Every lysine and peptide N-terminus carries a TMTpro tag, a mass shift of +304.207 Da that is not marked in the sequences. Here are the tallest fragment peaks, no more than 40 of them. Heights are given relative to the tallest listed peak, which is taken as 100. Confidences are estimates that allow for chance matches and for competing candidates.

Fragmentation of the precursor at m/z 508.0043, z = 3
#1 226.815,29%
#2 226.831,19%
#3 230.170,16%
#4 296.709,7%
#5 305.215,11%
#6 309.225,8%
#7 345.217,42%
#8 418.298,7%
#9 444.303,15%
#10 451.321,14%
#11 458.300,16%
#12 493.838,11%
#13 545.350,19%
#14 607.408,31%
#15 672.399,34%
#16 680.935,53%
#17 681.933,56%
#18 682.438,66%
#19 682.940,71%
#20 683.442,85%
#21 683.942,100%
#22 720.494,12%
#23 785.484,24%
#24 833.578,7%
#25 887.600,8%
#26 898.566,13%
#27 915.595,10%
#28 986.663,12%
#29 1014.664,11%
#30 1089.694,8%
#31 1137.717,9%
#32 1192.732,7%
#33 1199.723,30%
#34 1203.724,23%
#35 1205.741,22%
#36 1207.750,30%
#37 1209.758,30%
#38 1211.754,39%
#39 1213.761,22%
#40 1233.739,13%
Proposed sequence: LRDILVGK (very high, 99%)
Elemental formula: C57[13C]14H126N14[15N]4O17
Calculated mass: 1520.9899 Da
Protein: DNA-directed RNA polymerase subunit beta (rpoB, Q6MJ09)
Neutral mass: 1520.991 Da
Residues whose order the peaks leave open: R2-D3
Peaks accounted for: cleaved tag at 305.22; b3(2+) at 345.22; b1 at 418.30; y1 at 451.32; b5(2+) at 458.30; y3 at 607.41; b3-NH3 at 672.40; y4 at 720.49; b4-NH3 at 785.48; y5 at 833.58; a5 at 887.60; b5-NH3 at 898.57; b5 at 915.60; a6 at 986.66; b6 at 1014.66

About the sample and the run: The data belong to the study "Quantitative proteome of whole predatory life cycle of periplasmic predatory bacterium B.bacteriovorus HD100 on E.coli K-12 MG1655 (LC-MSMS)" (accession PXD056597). The biological source of the sample is Bdellovibrio bacteriovorus HD100. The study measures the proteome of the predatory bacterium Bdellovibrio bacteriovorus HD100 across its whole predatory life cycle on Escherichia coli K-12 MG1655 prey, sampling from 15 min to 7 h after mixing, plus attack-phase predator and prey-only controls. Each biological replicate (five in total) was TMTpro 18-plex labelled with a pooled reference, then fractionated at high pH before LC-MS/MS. Sample details: strain: HD100 and K-12 MG1655; material: cell pellet; genotype: wild type; medium: Ca/HEPES buffer. The proteins had been digested by trypsin. MS/MS acquired on Orbitrap Fusion Lumos.